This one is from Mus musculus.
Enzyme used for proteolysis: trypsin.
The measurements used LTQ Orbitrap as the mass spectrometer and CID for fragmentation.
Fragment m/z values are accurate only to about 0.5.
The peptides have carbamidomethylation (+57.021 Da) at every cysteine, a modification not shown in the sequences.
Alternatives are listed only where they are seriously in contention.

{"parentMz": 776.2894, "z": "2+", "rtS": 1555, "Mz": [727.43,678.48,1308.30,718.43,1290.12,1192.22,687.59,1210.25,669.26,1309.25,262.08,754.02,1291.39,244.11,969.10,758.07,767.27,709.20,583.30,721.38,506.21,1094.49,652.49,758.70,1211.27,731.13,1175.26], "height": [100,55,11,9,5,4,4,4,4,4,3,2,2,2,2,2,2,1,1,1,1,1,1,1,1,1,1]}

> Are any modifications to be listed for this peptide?
The answer is yes: phosphorylation on S6 and phosphorylation on S7.

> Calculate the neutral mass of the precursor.
From (m/z − 1.00728) × 2 we get 1550.564 Da.

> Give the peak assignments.
262.08 is y2, 506.21 is y4, 727.43 is precursor-98^2+, 1175.26 is b9, 1192.22 is b10-98, 1210.25 is y10-98, 1291.39 is y10-17, 1308.30 is y10, 1309.25 is y10 13C

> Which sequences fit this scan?
#1 SRPIES(+79.97)S(+79.97)EEDSR - confident, 99%